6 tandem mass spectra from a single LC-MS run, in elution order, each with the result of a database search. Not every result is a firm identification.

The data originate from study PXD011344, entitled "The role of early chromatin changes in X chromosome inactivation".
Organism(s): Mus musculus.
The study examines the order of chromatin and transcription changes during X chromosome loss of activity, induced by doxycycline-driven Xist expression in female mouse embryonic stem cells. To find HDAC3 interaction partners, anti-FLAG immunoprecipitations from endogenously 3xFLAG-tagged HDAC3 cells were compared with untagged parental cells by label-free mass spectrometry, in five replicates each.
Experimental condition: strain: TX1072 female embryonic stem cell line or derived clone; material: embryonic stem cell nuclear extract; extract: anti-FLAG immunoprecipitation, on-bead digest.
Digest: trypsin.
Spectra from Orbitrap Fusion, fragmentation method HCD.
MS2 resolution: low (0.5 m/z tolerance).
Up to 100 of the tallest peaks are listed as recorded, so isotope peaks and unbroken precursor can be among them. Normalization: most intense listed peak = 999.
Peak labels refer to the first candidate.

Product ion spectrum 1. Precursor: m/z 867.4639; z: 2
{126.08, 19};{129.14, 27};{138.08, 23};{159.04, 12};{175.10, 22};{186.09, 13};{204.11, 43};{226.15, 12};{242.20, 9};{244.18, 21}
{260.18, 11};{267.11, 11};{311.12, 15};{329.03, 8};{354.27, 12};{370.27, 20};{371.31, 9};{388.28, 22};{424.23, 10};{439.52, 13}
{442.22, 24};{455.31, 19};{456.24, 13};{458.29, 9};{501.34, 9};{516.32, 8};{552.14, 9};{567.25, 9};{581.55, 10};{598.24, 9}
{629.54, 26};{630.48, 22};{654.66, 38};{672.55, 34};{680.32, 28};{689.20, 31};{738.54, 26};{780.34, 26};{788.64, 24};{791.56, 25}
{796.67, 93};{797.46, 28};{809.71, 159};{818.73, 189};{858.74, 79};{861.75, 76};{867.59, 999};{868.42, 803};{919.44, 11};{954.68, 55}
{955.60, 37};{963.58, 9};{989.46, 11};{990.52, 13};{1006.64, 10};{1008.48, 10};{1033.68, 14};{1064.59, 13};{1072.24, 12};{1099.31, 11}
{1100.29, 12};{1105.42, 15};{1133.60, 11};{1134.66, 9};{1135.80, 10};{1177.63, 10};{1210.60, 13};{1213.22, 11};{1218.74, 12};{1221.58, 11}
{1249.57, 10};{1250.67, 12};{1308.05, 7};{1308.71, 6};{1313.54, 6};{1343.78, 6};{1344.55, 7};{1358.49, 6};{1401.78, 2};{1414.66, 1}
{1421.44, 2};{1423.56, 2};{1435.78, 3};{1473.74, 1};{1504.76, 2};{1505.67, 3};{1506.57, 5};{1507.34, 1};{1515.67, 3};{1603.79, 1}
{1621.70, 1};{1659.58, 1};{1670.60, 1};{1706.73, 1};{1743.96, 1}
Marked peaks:
388.28 y3
516.32 y4
629.54 y5
954.68 y8
1308.05 y11
654.66 y11^2+
788.64 y13^2+
159.04 b2
780.34 b7
990.52 b9
1105.42 b10
1218.74 b11
129.14 y1-18
370.27 y3-18
1064.59 y9-18
329.03 b4-98
818.73 precursor-98^2+
858.74 precursor-18^2+
955.60 y8 isotope
Best hit: ASTS[Phospho]PQKPLDLKQLK
Certainty: good
Not ruled out: AST[Phospho]SPQKPLDLKQLK (speculative)
Chemical formula: C73H129N20O26P; Bond coverage: 7 of 14

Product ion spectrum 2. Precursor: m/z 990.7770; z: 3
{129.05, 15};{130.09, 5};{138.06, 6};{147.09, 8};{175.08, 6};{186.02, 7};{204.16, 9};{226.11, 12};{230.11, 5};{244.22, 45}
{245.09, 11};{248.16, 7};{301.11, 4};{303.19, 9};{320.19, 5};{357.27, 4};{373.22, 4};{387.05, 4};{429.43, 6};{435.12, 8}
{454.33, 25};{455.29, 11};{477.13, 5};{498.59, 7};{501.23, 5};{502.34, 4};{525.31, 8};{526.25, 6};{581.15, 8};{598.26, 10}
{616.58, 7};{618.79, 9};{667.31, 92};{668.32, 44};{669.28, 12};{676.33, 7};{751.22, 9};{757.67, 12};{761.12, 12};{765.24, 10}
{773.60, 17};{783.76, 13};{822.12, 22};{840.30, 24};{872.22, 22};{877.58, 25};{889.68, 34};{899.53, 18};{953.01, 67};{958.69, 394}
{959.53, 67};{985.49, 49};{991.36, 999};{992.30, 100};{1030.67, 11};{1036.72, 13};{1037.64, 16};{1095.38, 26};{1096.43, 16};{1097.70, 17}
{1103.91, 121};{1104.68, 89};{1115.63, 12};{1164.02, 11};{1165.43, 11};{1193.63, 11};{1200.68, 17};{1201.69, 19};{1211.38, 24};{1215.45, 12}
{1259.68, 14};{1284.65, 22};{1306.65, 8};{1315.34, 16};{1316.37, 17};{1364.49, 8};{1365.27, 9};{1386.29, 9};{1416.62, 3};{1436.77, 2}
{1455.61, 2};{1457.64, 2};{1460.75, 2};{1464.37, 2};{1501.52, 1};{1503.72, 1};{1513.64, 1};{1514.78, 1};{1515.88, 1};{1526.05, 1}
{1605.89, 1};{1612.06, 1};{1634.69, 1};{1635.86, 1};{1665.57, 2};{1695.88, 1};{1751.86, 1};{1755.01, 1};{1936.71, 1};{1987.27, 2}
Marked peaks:
244.22 y2
454.33 y4
525.31 y5
1037.64 y10
1200.68 y11
889.68 y16^2+
1103.91 y20^2+
435.12 b3
598.26 b4
765.24 b5
1193.63 b9
822.12 b13^2+
1364.49 b23^2+
226.11 y2-18
303.19 b2-17
667.31 b5-98
1416.62 b12-98
1315.34 b23-98^2+
668.32 b5-98 isotope
Best hit: YRDYS[Phospho]PPYAPSHQQYSSSHNAPLPK
Certainty: good
Chemical formula: C130H185N36O43P; Bond coverage: 10 of 24

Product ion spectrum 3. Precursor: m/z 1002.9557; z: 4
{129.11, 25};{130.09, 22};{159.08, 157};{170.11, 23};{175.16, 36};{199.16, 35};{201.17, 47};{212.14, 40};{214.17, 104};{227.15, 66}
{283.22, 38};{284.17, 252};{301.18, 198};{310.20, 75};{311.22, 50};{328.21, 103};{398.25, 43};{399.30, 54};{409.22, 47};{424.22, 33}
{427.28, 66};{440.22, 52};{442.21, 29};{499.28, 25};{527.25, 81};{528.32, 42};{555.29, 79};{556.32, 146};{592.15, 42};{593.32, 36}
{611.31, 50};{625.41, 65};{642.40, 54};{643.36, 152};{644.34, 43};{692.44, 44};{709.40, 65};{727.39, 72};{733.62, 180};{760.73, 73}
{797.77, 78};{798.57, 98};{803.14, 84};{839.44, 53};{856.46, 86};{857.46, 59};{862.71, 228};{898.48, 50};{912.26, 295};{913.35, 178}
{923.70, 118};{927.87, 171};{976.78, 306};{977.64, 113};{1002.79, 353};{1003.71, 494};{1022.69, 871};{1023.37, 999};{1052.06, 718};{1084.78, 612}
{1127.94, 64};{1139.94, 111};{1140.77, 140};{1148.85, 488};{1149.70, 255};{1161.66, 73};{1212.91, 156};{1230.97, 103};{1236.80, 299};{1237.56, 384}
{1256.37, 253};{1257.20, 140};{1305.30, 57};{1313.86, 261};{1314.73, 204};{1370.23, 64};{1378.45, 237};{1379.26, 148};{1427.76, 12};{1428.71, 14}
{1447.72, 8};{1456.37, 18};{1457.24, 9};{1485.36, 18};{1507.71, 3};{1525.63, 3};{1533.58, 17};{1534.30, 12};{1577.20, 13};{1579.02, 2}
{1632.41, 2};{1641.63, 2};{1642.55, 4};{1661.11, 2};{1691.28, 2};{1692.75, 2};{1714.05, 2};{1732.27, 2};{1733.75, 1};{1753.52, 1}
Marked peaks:
175.16 y1
898.48 y7
798.57 y13^2+
976.78 y16^2+
1148.85 y19^2+
1212.91 y20^2+
1256.37 y21^2+
1313.86 y22^2+
1378.45 y23^2+
1052.06 y28^3+
1127.94 y30^3+
1161.66 y31^3+
301.18 b2
398.25 b3
527.25 b4
727.39 b6
856.46 b7
1139.94 y19-18^2+
803.14 y20-18^3+
1305.30 y22-18^2+
283.22 b2-18
284.17 b2-17
611.31 b5-17
709.40 b6-18
839.44 b7-17
499.28 a4
1022.69 y27^3+ or b9-18
1084.78 y18^2+ or b20-18^2+
159.08 imm(W)
857.46 b7 isotope
Best hit: WNPETVESPGGVEDSQQCLEVEEGPEREQHQ[Deamidated]ESLR
Certainty: speculative
Not ruled out: WNPETVESPGGVEDSQQCLEVEEGPEREQ[Deamidated]HQESLR (speculative); WNPETVESPGGVEDSQQCLEVEEGPEREQHQESLR at M+1 (speculative)

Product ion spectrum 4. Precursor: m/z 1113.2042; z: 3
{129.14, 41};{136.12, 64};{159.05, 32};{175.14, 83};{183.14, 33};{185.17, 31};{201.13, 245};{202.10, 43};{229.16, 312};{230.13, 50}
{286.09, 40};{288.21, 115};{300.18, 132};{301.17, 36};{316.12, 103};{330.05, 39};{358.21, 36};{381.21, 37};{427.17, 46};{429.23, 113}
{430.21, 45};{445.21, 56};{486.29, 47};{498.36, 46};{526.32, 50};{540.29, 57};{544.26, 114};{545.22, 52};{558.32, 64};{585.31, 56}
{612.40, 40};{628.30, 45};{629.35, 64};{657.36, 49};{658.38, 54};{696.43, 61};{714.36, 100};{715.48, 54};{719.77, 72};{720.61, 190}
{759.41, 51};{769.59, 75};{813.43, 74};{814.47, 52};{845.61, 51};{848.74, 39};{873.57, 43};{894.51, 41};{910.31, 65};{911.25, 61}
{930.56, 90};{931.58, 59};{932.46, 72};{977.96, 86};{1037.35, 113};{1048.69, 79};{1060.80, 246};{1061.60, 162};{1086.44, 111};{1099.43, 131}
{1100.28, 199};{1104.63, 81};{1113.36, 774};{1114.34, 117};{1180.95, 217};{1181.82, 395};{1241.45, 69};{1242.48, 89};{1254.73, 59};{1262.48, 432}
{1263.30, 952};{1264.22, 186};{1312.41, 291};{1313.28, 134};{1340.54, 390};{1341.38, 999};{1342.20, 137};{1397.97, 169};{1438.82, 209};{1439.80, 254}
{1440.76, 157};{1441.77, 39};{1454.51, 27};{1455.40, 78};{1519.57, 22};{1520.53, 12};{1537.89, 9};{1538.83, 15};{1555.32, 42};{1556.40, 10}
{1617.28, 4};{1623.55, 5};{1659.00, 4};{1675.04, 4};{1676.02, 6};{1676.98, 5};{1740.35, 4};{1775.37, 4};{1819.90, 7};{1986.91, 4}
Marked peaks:
316.12 y5^2+
845.61 y8
1048.69 y19^2+
1100.28 y20^2+
1181.82 y21^2+
1263.30 y22^2+
1312.41 y23^2+
1341.38 y24^2+
1397.97 y25^2+
1455.40 y26^2+
1555.32 y28^2+
1037.35 y28^3+
229.16 b2
300.18 b3
429.23 b4
544.26 b5
657.36 b6
714.36 b7
813.43 b8
1242.48 b11
129.14 y1-18
612.40 y5-18
873.57 y16-18^2+
526.32 b5-18
696.43 b7-18
201.13 a2
629.35 a6
136.12 imm(Y)
430.21 b4 isotope
545.22 b5 isotope
715.48 b7 isotope
Best hit: VEAEDLGVYYCFQGSH[Oxidation]IPYTFGGGTKLEIK
Certainty: speculative
Not ruled out: VEAEDLGVYYCFQGSHIP[Oxidation]YTFGGGTKLEIK (speculative)

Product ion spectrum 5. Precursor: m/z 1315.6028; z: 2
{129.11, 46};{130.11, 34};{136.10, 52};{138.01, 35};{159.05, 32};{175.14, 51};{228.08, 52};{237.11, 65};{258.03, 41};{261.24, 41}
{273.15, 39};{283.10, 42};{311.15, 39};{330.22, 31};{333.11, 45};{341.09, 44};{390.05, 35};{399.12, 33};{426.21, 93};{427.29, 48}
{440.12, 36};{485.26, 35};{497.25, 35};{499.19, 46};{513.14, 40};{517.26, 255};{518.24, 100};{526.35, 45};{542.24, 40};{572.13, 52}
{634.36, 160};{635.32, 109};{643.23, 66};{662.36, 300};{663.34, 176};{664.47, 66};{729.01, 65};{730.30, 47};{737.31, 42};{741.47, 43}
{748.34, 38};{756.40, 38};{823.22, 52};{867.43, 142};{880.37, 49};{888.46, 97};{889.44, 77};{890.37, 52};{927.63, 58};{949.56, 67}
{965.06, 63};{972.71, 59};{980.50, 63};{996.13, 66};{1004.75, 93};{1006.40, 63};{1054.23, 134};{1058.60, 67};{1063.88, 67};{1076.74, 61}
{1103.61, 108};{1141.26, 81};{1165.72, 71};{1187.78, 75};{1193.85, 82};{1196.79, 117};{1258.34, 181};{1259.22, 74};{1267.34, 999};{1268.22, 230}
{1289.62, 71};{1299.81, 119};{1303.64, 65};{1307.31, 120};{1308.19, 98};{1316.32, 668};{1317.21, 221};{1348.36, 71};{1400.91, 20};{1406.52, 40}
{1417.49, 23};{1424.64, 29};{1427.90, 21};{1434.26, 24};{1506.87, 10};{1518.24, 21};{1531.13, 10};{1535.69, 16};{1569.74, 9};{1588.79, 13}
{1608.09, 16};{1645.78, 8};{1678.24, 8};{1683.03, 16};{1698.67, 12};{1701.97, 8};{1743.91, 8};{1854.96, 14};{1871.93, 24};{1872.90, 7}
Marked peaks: none made
Best hit: no peptide assigned

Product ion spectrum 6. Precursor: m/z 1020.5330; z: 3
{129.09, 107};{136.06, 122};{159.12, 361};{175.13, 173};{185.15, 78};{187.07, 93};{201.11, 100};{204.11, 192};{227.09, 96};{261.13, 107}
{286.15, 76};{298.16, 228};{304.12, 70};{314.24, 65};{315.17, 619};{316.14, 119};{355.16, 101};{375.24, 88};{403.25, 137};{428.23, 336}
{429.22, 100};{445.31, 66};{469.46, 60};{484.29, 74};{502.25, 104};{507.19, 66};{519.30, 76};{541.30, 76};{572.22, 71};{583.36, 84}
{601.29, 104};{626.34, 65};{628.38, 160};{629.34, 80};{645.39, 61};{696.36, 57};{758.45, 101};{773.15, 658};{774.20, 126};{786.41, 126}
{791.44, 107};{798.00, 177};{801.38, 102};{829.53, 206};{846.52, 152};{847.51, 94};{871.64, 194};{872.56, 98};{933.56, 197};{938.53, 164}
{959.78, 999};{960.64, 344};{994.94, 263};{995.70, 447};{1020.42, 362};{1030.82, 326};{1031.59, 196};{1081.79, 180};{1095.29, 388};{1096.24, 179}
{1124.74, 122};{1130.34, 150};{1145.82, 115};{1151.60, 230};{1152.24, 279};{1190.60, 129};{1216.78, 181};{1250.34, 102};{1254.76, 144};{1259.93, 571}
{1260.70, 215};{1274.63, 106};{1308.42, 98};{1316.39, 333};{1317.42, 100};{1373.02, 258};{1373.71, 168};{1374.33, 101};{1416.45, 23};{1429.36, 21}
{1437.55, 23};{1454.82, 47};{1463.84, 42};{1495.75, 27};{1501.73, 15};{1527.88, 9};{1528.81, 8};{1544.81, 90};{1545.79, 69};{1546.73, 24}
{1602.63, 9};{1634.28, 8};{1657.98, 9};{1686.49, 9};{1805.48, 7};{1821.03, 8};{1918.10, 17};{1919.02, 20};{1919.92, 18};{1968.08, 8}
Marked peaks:
175.13 y1
375.24 y6^2+
846.52 y7
933.56 y8
1190.60 y10
1544.81 y13
773.15 y13^2+
1657.98 y14
1821.03 y15
1918.10 y16
959.78 y16^2+
994.94 y17^2+
1030.82 y18^2+
1095.29 y19^2+
1151.60 y20^2+
1259.93 y22^2+
1316.39 y23^2+
1373.02 y24^2+
315.17 b2
428.23 b3
541.30 b4
628.38 b5
286.15 y2-17
298.16 b2-17
1373.71 a12
829.53 y14^2+ or y7-17
136.06 imm(Y)
159.12 imm(W)
429.22 b3 isotope
629.34 b5 isotope
847.51 y7 isotope
1545.79 y13 isotope
1919.02 y16 isotope
Best hit: WQLLSELEAAPYLPQEEKSPLFSVQR at M+1
Certainty: fair